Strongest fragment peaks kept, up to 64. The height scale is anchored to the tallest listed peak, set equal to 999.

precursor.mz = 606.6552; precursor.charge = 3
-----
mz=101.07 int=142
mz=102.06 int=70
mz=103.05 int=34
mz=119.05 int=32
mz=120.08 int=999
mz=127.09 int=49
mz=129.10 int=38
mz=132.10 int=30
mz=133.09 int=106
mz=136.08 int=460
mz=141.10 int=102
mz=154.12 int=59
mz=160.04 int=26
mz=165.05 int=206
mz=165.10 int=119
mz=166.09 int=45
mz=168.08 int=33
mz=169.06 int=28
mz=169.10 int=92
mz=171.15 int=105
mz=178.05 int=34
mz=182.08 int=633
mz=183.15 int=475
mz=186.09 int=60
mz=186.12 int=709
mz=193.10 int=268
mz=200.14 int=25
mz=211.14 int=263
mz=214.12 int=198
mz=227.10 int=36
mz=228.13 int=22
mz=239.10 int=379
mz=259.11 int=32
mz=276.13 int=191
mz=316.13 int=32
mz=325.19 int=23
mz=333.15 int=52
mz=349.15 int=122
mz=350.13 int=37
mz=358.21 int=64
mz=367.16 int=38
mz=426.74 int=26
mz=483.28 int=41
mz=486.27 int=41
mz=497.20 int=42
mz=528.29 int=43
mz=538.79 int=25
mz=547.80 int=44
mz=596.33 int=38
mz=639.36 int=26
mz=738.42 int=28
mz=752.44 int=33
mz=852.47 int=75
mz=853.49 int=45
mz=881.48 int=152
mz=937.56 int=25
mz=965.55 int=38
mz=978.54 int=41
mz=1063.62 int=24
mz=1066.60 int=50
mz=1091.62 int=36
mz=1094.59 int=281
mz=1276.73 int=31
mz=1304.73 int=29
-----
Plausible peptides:
- NVGTRPINLEPIFQGY	firm
PTMs: none
Elemental formula: C83H128N22O24
Theoretical neutral mass: 1816.9472 Da
Share of listed intensity explained: 76%
Backbone bonds with an ion: 11 of 15
Protein match: Keratin, type II cytoskeletal 2 epidermal (KRT2, P35908)
Residues: 217-232
Precursor neutral mass: 1816.944 Da
Termini: one end was not made by the enzyme
Order not fixed by the main ion series: N1-V2, G3-R5, P6-I7
Labelled peaks:
Imm-Q 101.07
Imm-E 102.06
Imm-F 120.08
Imm-Y 136.08
y1 182.08
internal PI-CO 183.15
internal QG 186.09
a2 186.12
internal IN-CO 200.14
internal PI 211.14
b2 214.12
internal EP 227.10
internal IN 228.13
y2 239.10
internal FQ 276.13
internal PIN 325.19
internal FQG 333.15
y3-H2O 349.15
y3-NH3 350.13
internal PIF 358.21
y3 367.16
b8^2 426.74
b9^2 483.28
internal PIFQ 486.27
y4-NH3 497.20
b5 528.29
b10-H2O^2 538.79
b10^2 547.80
b11^2 596.33
b7 738.42
b8 852.47
a9 937.56
b9 965.55
a10 1066.60
b10 1094.59
a12 1276.73
b12 1304.73

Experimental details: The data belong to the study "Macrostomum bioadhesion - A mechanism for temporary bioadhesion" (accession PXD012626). Derived from Macrostomum lignano. Sample conditions: strain: DV1; material: adhesive footprints. Digested with chymotrypsin. Spectra were recorded on Q Exactive using HCD fragmentation.